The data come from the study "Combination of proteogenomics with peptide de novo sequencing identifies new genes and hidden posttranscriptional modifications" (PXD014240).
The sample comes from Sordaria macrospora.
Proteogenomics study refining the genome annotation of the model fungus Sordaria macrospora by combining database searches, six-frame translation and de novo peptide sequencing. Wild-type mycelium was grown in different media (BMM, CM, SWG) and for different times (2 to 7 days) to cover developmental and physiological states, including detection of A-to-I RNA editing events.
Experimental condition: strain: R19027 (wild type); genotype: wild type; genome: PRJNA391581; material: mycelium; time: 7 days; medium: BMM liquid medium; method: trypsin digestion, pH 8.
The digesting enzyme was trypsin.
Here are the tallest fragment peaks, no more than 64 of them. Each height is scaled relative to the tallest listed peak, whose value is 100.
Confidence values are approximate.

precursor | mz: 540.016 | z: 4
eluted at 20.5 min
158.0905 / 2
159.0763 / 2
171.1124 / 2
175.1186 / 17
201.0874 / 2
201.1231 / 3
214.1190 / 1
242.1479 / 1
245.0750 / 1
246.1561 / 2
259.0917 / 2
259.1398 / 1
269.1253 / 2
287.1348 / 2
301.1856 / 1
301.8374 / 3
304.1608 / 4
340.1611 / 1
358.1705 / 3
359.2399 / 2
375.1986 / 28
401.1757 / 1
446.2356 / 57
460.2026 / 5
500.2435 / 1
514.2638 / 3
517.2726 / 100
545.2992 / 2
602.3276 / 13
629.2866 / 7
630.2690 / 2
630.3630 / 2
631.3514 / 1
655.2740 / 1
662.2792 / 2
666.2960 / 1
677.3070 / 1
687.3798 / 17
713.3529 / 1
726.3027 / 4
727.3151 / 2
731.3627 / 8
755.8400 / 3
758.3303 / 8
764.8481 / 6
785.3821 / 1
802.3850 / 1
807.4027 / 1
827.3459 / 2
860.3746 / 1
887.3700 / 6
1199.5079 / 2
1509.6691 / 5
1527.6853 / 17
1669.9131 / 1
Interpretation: KSEDEHTKEDLSAGIAAAER
Probability: 0.99
Runners-up: nothing close
PTMs: none | Elemental formula: C88H145N27O36 | Backbone bonds with an ion: 11 of 19 | Protein's organism: Sordaria macrospora | Measured neutral mass: 2156.035 Da | Residues the ladder does not order: K1-D4, E5-H6, K8-D10, L11-A13
Ions assigned: 158.0905 (y1-17) | 159.0763 (internal SA) | 171.1124 (internal GI) | 175.1186 (y1) | 201.0874 (internal AE) | 201.1231 (internal LS) | 214.1190 (internal AAA) | 242.1479 (internal AGI) | 245.0750 (internal ED) | 259.1398 (y5(2+)) | 287.1348 (y2-17) | 304.1608 (y2) | 358.1705 (y3-17) | 375.1986 (y3) | 446.2356 (y4) | 460.2026 (b4) | 500.2435 (y5-17) | 517.2726 (y5) | 630.3630 (y6) | 687.3798 (y7) | 726.3027 (b6) | 755.8400 (b14-17(2+)) | 827.3459 (b7) | 1199.5079 (b10) | 1509.6691 (b14-18) | 1527.6853 (b14)